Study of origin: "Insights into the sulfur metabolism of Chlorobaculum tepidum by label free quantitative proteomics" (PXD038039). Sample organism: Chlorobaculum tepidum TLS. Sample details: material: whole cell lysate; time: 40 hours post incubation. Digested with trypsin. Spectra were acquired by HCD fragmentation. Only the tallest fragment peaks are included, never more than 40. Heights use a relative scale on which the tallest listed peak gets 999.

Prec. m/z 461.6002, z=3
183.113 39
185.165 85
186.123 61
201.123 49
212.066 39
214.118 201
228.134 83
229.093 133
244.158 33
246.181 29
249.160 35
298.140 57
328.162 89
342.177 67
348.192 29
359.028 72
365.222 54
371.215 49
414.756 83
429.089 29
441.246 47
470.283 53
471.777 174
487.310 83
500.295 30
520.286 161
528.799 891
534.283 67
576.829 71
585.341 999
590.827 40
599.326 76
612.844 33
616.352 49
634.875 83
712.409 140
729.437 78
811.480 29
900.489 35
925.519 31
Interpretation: GGVINNVLEVGRR - very high
Precursor error: -0.2 ppm | Intensity explained: 85% | Bonds covered: 8 of 12 | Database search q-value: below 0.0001 | Protein's organism: Chlorobaculum tepidum | Precursor neutral mass: 1381.779 Da
Matched peaks: 186.123 [a3], 214.118 [b3], 228.134 [int IN], 229.093 [int NN], 244.158 [y4++], 328.162 [int NNV], 342.177 [int INN], 365.222 [y6++], 371.215 [y3-NH3], 414.756 [y7++], 441.246 [b5], 470.283 [y4-NH3], 471.777 [y8++], 487.310 [y4], 520.286 [y9-NH3++], 528.799 [y9++], 576.829 [y10-NH3++], 585.341 [y10++], 599.326 [y5-NH3], 616.352 [y5], 634.875 [y11++], 712.409 [y6-NH3], 729.437 [y6], 811.480 [y7-NH3], 925.519 [y8-NH3]